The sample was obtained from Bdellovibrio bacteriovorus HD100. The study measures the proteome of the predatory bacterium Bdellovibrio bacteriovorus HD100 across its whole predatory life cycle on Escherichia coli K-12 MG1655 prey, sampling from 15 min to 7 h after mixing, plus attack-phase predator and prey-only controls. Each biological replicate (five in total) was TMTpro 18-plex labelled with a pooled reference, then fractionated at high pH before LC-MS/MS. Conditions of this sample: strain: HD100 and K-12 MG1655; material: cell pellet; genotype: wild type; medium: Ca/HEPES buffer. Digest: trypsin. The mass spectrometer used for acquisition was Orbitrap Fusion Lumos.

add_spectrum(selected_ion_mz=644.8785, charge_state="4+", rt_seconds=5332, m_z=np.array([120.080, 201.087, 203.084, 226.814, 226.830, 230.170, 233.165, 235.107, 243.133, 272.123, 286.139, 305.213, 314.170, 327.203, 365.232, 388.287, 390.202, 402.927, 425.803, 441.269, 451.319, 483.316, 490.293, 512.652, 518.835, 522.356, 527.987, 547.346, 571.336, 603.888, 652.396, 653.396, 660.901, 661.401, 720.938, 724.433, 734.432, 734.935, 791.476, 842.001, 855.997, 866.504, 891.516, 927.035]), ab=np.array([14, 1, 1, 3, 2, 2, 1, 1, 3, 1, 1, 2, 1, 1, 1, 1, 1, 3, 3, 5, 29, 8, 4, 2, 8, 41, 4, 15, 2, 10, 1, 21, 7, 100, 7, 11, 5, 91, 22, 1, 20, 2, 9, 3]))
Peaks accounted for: 451.319 [y1] | 522.356 [y2] | 653.396 [y3] | 327.203 [y3²⁺] | 724.433 [y4] | 866.504 [y6] | 425.803 [b2²⁺] | 483.316 [b3²⁺] | 518.835 [b4²⁺] | 547.346 [b5²⁺] | 603.888 [b6²⁺] | 661.401 [b7²⁺] | 734.935 [b8²⁺] | 791.476 [b9²⁺] | 855.997 [b10²⁺] | 891.516 [b11²⁺] | 927.035 [b12²⁺] | 652.396 [b7-H2O²⁺] | 201.087 [internal EA] | 203.084 [internal AM] | 243.133 [internal IE] | 272.123 [internal EAA] | 286.139 [internal GLD] | 314.170 [internal IEA] | 390.202 [internal FIE] | 120.080 [imm. F] | 305.213 [tag ion]
Putative peptide: [+304.2071]-LK[+304.2071]DAGLDFIEAAAMAK[+304.2071]
Confidence: high
Mods: a TMTpro tag on the N-terminus, a TMTpro tag on K2 and a TMTpro tag on K16
Formula: C98[13C]21H197N21[15N]6O32S
Precursor mass error: -0.6 ppm
Bond coverage: 14 of 15
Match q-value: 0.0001
From protein: Short/branched chain specific acyl-CoA dehydrogenase, mitochondrial (Bd1973, Q6MLN4)
Protein positions: 313-328